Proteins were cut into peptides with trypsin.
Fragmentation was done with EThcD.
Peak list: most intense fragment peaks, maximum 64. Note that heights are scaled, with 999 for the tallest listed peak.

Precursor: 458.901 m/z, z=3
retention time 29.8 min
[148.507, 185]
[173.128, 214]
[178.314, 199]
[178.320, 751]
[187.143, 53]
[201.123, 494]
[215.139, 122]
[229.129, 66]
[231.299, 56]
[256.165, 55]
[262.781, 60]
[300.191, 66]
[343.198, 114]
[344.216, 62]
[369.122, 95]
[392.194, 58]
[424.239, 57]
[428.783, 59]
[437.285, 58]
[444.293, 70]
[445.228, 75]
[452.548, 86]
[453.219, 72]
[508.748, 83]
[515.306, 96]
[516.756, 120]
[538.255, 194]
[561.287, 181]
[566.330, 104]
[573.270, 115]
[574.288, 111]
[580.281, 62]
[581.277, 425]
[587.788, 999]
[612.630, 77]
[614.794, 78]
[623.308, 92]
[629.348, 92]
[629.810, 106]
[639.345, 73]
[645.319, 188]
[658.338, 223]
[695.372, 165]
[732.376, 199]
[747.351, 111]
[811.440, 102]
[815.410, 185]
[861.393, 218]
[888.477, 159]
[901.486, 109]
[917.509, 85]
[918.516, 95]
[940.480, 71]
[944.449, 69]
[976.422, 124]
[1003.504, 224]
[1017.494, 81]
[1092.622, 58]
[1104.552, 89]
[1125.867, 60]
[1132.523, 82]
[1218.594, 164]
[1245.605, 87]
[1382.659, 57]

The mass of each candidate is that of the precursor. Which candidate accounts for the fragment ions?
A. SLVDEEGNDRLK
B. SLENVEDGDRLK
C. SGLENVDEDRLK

A (SLVDEEGNDRLK). How many b, y, c and z ions does each candidate match? 16 for A, 9 for B and 7 for C.

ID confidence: secure, 99%
Assignments: a2 (173.128), b2 (201.123), b3 (300.191), y10+++ (392.194), z4 (515.306), y9++ (538.255), c5 (561.287), y10++ (587.788), b11++ (614.794), c11++ (623.308), z5 (629.348), c7 (747.351), z7 (815.410), c8 (861.393), z8 (944.449), c9 (976.422), c10 (1132.523), c11 (1245.605)